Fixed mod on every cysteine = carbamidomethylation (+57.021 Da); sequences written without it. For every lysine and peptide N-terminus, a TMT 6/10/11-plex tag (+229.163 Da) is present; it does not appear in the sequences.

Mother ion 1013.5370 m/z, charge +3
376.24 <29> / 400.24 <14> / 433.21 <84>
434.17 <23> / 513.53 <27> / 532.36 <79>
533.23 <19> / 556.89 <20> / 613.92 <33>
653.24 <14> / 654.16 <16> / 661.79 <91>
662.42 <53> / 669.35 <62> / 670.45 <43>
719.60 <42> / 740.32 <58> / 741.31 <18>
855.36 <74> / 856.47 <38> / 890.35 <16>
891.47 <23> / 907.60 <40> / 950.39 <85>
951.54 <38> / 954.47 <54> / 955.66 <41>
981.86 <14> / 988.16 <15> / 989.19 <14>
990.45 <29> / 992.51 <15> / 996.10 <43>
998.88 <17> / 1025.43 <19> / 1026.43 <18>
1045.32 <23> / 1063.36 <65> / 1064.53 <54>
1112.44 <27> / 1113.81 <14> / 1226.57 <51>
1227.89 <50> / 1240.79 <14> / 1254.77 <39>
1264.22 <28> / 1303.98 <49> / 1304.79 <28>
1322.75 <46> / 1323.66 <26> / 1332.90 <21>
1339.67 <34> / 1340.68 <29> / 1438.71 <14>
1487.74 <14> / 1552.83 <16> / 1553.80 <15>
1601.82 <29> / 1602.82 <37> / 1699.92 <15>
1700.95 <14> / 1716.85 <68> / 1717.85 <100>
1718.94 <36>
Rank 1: AVYSNADIYLFDDPLSAVDAHVGK (firm)
Elemental formula: C133[13C]8H214N30[15N]2O42; Theoretical neutral mass: 3037.5802 Da; Precursor mass error: +2.9 ppm; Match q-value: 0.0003; Protein: Multidrug resistance-associated protein 1 (ABCC1, P33527); Organism: Homo sapiens; Observed mass: 3037.589 Da
Marked peaks: 376.24 (y1) | 433.21 (y2) | 532.36 (y3) | 669.35 (y4) | 740.32 (y5) | 855.36 (y6) | 954.47 (y7) | 1025.43 (y8) | 513.53 (y8²⁺) | 1112.44 (y9) | 556.89 (y9²⁺) | 1322.75 (y11) | 661.79 (y11²⁺) | 719.60 (y12²⁺) | 1552.83 (y13) | 1699.92 (y14) | 1045.32 (y17²⁺) | 400.24 (b2) | 950.39 (b7) | 1063.36 (b8) | 1226.57 (b9) | 1339.67 (b10) | 1601.82 (b12) | 1716.85 (b13) | 1303.98 (b22²⁺) | 434.17 (y2+i) | 533.23 (y3+i) | 741.31 (y5+i) | 856.47 (y6+i) | 951.54 (b7+i) | 955.66 (y7+i) | 1064.53 (b8+i) | 1323.66 (y11+i) | 1340.68 (b10+i) | 1553.80 (y13+i) | 1700.95 (y14+i)

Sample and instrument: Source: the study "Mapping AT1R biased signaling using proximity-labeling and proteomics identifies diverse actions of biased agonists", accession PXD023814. Taxonomy: Homo sapiens. Doxycycline-induced AT1R-APEX cells, biotin-phenol/H2O2 labeling, TCA precipitation, streptavidin enrichment, LysC/trypsin on-bead digestion, SL-TMT labeling and pooling, Sep-Pak C18; Orbitrap Fusion / Fusion Lumos LC-MS/MS. Sample details: material: cells (streptavidin-enriched proximity-labeled proteins); genotype: doxycycline-inducible AT1R-APEX overexpression; extract: biotin-streptavidin enrichment; method: TMT multiplexed labeling, Orbitrap. enzyme=trypsin. The fragmentation method was CID. Fragment tolerance: 0.5 m/z.